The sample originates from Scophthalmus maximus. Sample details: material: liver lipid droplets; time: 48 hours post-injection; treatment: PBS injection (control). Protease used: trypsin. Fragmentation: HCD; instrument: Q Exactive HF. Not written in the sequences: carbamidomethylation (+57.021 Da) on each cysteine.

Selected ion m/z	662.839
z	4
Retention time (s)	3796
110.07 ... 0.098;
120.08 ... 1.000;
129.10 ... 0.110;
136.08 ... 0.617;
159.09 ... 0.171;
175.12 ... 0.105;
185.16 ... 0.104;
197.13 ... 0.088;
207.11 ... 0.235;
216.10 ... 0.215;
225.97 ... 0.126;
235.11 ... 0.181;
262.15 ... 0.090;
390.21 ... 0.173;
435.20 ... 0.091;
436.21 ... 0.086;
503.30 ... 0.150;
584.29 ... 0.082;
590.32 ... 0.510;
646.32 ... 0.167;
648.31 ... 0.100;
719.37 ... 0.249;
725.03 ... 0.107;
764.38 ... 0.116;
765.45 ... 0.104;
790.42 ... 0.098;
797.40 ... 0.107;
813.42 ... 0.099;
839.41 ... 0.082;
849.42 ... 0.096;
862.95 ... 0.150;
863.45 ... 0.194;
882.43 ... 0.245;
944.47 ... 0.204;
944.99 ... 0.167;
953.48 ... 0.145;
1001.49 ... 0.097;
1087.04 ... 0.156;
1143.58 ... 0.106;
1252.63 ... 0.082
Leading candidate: FSQIGDLYVVHHLWAYESLQSR
Match probability: 99%
Modifications: none; Intensity explained: 74%; Bond coverage: 15 of 21; Observed mass: 2647.327 Da; Peptide ends: one end was not made by the enzyme; Residues the ladder does not order: F1-S2, G5-D6, V10-H12, L13-A15
Annotation:
m/z 175.12: y1
m/z 262.15: y2
m/z 390.21: y3
m/z 503.30: y4
m/z 590.32: y5
m/z 719.37: y6
m/z 882.43: y7
m/z 1252.63: y10
m/z 813.42: y13++
m/z 862.95: y14++
m/z 944.47: y15++
m/z 1087.04: y18++
m/z 725.03: y18+++
m/z 1143.58: y19++
m/z 235.11: b2
m/z 648.31: b6
m/z 207.11: a2
m/z 216.10: SQ internal
m/z 110.07: imm(H)
m/z 120.08: imm(F)
m/z 136.08: imm(Y)
m/z 159.09: imm(W)
m/z 863.45: y14++ 13C